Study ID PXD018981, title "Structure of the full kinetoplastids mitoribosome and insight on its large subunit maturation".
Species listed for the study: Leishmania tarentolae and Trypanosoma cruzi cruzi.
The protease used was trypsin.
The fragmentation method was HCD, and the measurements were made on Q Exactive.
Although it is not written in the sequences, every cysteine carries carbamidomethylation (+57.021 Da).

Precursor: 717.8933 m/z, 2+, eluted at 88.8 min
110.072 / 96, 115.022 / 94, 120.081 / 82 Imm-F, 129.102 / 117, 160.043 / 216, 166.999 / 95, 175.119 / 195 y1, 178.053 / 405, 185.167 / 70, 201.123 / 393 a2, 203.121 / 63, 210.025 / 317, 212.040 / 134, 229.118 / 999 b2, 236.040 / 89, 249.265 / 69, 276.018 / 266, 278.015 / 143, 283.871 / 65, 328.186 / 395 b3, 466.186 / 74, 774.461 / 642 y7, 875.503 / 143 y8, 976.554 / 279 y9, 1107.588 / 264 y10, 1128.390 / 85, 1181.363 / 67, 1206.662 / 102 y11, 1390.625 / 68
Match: VEVMTTPGGFLKR (confidence 0.99)
Modified residues: none
Chemical formula: C64H107N17O18S
Calculated mass: 1433.7701 Da
Precursor mass error: +1.4 ppm
Intensity explained: 58%
Taxon: Leishmania tarentolae